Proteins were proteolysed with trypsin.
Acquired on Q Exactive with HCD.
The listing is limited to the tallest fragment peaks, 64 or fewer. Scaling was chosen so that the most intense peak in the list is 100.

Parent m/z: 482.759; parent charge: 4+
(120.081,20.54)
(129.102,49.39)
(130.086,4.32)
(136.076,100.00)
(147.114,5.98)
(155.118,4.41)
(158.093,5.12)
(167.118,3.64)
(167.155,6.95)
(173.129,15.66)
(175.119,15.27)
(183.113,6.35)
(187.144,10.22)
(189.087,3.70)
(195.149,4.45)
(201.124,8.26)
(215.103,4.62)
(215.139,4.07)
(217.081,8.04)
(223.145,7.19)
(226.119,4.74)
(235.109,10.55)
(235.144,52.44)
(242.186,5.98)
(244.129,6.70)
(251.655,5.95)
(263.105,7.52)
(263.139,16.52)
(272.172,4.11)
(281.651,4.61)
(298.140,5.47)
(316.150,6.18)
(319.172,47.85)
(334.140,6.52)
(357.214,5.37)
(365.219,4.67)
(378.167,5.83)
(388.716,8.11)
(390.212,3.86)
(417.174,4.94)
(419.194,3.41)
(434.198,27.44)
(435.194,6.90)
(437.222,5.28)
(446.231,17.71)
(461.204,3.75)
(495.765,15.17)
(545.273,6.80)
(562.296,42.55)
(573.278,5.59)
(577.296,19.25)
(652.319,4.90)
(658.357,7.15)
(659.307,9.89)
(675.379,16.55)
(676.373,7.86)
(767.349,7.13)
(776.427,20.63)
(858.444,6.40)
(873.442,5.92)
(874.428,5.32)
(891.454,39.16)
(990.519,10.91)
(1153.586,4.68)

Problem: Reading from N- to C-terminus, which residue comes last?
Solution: That is arginine (R).

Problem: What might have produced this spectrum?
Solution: {"IKDFATVYVDTIKDSGR": "99%"}

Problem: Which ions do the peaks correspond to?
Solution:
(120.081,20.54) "immonium F"
(129.102,49.39) "?"
(130.086,4.32) "?"
(136.076,100.00) "immonium Y"
(147.114,5.98) "?"
(155.118,4.41) "?"
(158.093,5.12) "y1-NH3"
(167.118,3.64) "?"
(167.155,6.95) "?"
(173.129,15.66) "int(TV-CO)"
(175.119,15.27) "y1"
(183.113,6.35) "int(TV-H2O)"
(187.144,10.22) "int(TI-CO)"
(189.087,3.70) "int(DT-CO)"
(195.149,4.45) "?"
(201.124,8.26) "int(TV)"
(215.103,4.62) "int(VD)"
(215.139,4.07) "int(TI)"
(217.081,8.04) "int(DT)"
(223.145,7.19) "?"
(226.119,4.74) "?"
(235.109,10.55) "int(DF-CO)"
(235.144,52.44) "int(VY-CO)"
(242.186,5.98) "b2"
(244.129,6.70) "b4-NH3^2"
(251.655,5.95) "?"
(263.105,7.52) "int(DF)"
(263.139,16.52) "int(VY)"
(272.172,4.11) "?"
(281.651,4.61) "y5^2"
(298.140,5.47) "int(VDT-H2O)"
(316.150,6.18) "int(VDT)"
(319.172,47.85) "y3"
(334.140,6.52) "int(DFA)"
(357.214,5.37) "b3"
(365.219,4.67) "?"
(378.167,5.83) "int(YVD)"
(388.716,8.11) "y7^2"
(390.212,3.86) "?"
(417.174,4.94) "y4-NH3"
(419.194,3.41) "?"
(434.198,27.44) "y4"
(435.194,6.90) "?"
(437.222,5.28) "y8-H2O^2"
(446.231,17.71) "y8^2"
(461.204,3.75) "?"
(495.765,15.17) "y9^2"
(545.273,6.80) "y5-NH3"
(562.296,42.55) "y5"
(573.278,5.59) "?"
(577.296,19.25) "y10^2"
(652.319,4.90) "?"
(658.357,7.15) "b6-H2O"
(659.307,9.89) "?"
(675.379,16.55) "y6"
(676.373,7.86) "b6"
(767.349,7.13) "?"
(776.427,20.63) "y7"
(858.444,6.40) "?"
(873.442,5.92) "y8-H2O"
(874.428,5.32) "y8-NH3"
(891.454,39.16) "y8"
(990.519,10.91) "y9"
(1153.586,4.68) "y10"

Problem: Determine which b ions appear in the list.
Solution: b2, b3 and b6.

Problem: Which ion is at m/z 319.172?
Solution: At m/z 319.172: y3, corresponding to the last 3 residues (SGR), charge 1+.